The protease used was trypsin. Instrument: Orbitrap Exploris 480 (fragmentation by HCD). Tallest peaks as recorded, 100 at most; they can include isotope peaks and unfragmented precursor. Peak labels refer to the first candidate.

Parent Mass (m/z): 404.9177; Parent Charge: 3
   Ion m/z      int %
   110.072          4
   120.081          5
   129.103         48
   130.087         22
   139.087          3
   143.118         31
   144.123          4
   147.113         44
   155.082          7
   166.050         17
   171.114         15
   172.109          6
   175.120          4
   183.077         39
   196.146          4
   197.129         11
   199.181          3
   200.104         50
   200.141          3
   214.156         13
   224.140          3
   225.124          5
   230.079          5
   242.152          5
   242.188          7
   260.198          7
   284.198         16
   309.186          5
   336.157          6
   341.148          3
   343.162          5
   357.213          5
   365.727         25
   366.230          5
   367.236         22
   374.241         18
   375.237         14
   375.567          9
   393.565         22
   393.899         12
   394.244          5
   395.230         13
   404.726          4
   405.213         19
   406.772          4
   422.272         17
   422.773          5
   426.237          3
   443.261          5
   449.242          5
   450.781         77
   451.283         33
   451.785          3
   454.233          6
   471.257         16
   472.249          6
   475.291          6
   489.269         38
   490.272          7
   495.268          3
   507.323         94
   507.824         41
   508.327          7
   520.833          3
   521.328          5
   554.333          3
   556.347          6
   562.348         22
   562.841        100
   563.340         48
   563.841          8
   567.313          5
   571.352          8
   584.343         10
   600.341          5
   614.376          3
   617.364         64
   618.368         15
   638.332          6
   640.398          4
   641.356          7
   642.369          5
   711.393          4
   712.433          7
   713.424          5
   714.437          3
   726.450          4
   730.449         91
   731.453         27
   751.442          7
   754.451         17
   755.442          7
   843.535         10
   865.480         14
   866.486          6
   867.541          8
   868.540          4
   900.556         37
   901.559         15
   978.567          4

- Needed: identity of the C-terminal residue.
  The residue is lysine (K).

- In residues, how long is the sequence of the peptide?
  It contains 11 residues.

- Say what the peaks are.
  147.113  y1
260.198  y2
374.241  y3
489.269  y4
617.364  y5
309.186  y5^2
730.449  y6
365.727  y6^2
843.535  y7
422.272  y7^2
900.556  y8
450.781  y8^2
507.323  y9^2
571.352  y10^2
200.104  b2
129.103  y1-H2O
130.087  y1-NH3
242.188  y2-H2O
357.213  y3-NH3
471.257  y4-H2O
600.341  y5-NH3
712.433  y6-H2O
713.424  y6-NH3
562.348  y10-H2O^2
562.841  y10-NH3^2
183.077  b2-NH3
172.109  a2
143.118  internal-LG-CO
171.114  internal-LG
214.156  internal-QL-CO
230.079  internal-DN
242.152  internal-QL
284.198  internal-LGI
343.162  internal-DNI
144.123  internal-LG-CO isotope
366.230  y6^2 isotope
422.773  y7^2 isotope
451.283  y8^2 isotope
451.785  y8^2 2nd isotope
490.272  y4 isotope
507.824  y9^2 isotope
508.327  y9^2 2nd isotope
563.340  y10-NH3^2 isotope
563.841  y10-NH3^2 2nd isotope
618.368  y5 isotope
731.453  y6 isotope
901.559  y8 isotope

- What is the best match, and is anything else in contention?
  AQLGILKDNIK, 99%

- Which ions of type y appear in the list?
  y1, y2, y3, y4, y5, y6, y7, y8, y9 and y10.